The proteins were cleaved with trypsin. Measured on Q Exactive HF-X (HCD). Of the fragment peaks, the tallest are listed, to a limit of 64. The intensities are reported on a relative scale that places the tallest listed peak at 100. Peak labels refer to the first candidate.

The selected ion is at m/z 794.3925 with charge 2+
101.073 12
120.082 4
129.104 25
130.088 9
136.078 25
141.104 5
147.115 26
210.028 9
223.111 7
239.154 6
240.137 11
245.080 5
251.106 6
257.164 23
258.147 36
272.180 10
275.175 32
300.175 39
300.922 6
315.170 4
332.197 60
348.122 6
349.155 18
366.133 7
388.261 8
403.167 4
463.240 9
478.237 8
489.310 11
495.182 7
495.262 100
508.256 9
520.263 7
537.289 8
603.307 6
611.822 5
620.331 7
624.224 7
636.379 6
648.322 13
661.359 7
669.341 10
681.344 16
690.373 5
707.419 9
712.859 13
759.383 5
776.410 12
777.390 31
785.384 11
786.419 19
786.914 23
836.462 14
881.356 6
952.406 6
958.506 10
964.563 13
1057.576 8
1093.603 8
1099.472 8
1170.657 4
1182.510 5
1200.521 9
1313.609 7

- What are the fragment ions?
  y1+ +K = 147.115 | y2+ +Q = 275.175 | y3+ +I = 388.261 | y4+ +T = 489.310 | y5+ +F = 636.379 | y6+ +A = 707.419 | y7+ +E = 836.462 | y8+ +K = 964.563 | y9+ +E = 1093.603 | y10++ +E = 611.822 | y11++ +D = 669.341 | y12++ +S = 712.859 | b2+ +YS = 251.106 | b3+ +D = 366.133 | b4+ +E = 495.182 | b5+ +E = 624.224 | b7+ +KE = 881.356 | b8+ +A = 952.406 | b9+ +F = 1099.472 | b10+ +T = 1200.521 | b11+ +I = 1313.609 | y1-H2O+ = 129.104 | y1-NH3+ = 130.088 | y2-H2O+ = 257.164 | y2-NH3+ = 258.147 | b3-H2O+ = 348.122 | b10-H2O+ = 1182.510 | a2+ = 223.111 | precursor-H2O++ = 785.384 | imm Q = 101.073 | imm F = 120.082 | imm Y = 136.078

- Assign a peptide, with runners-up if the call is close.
  YSDEEKEAFTIQK [high, 99%]

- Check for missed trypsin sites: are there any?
  The number of missed sites is 1: after K6.